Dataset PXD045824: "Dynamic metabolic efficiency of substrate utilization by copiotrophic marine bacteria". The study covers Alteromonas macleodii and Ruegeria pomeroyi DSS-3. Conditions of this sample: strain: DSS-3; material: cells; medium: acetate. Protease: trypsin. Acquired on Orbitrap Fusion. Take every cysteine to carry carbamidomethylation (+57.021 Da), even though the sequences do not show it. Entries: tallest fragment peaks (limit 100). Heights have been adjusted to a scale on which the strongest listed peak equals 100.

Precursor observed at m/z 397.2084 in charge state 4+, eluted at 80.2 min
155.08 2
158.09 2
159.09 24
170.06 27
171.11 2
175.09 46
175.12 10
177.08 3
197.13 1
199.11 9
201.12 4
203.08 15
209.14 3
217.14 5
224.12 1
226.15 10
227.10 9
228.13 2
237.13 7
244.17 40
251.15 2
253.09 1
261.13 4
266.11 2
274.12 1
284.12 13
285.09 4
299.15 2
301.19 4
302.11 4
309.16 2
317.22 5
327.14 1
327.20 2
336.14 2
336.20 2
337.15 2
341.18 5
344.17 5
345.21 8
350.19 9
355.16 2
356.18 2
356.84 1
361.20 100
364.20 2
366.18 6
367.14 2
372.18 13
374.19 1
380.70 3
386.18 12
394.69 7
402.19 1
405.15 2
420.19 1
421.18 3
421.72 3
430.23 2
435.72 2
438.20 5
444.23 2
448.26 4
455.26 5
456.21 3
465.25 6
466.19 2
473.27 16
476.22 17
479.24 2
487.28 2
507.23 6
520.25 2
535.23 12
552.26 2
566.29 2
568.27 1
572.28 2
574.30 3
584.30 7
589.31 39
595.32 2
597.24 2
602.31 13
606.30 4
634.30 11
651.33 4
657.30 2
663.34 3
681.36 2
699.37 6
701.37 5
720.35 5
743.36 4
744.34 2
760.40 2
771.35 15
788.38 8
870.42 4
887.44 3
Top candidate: WDIHVHVPEGATPK
Confidence: 99%
Molecular formula: C73H108N20O20; Precursor mass error: -0.2 ppm; Share of listed intensity explained: 31%; From protein: Lon protease (lon, Q5LQ83); Location: 659-672; Protein's organism: Ruegeria pomeroyi
Ions assigned:
ion	m/z
imm. W	159.09
y2-H2O	226.15
y5-H2O^2+	228.13
y2	244.17
int(PEG-H2O)	266.11
a2	274.12
int(PEG)	284.12
b2	302.11
int(VHV)	336.20
y7-H2O^2+	341.18
y3	345.21
y7^2+	350.19
int(PEGA)	355.16
int(DIH)	366.18
int(HVH)	374.19
b6^2+	394.69
b7^2+	444.23
y5-H2O	455.26
int(PEGAT)	456.21
int(DIHV)	465.25
y5	473.27
int(IHVH)	487.28
b4	552.26
y6-H2O	584.30
y6	602.31
b5	651.33
y7-H2O	681.36
y7	699.37
b13^2+	720.35
b6	788.38
b7	887.44
Probable second peptide in the scan: GGDHVMFMGIK, charge 3, m/z 397.86; its peaks: y3 317.22, b4 367.14, y4 448.26, y5 595.32